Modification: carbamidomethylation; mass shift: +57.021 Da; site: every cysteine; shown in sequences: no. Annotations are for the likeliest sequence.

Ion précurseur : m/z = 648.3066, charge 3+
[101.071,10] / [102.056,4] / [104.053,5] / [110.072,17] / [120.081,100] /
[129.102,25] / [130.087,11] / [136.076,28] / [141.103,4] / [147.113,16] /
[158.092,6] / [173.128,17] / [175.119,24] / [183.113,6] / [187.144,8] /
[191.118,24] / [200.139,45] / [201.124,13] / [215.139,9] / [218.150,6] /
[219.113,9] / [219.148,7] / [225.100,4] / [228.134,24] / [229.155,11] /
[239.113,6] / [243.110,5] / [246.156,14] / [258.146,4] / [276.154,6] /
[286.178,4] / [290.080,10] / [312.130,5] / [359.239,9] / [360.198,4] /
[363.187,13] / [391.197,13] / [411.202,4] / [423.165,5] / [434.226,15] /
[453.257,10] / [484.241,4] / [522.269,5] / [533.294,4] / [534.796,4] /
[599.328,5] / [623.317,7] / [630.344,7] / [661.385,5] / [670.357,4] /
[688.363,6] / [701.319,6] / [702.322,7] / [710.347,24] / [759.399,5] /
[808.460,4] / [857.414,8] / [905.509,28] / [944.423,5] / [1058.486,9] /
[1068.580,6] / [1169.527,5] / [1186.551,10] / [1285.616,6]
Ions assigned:
175.12 y1 +R
246.16 y2 +A
522.27 y4 +FE
623.32 y5 +T
710.35 y6 +S
857.41 y7 +F
1058.49 y9 +NS
1186.55 y10 +Q
1285.62 y11 +V
219.11 b2 +FA
158.09 y1-NH3
1169.53 y10-NH3
702.32 b13-H2O 2+
191.12 a2
312.13 internal SSH
411.20 internal SSHV
101.07 Q immonium
102.06 E immonium
110.07 H immonium
120.08 F immonium
Interpretation: FAQSSHVQNSFSTFEAR
Est. probability: 99%
Chemical formula: C85H123N25O28; Mass error: +0.5 ppm; Intensity explained: 41%; Bonds covered: 10 of 16; Protein's organism: Neurospora crassa; Precursor neutral mass: 1941.898 Da; Residues whose order the peaks leave open: F1-A2, Q3-H6, N9-S10, F14-E15

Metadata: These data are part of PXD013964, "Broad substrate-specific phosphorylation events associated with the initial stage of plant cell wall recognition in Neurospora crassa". The sample comes from Neurospora crassa. Experimental condition: strain: FGSC 2489; genotype: wild type; medium: Vogel's salts, pre-grown on 2% sucrose; treatment: glucomannodextrins; dose: 2 mM; time: 2 minute. Proteins were digested with trypsin. MS used: Q Exactive.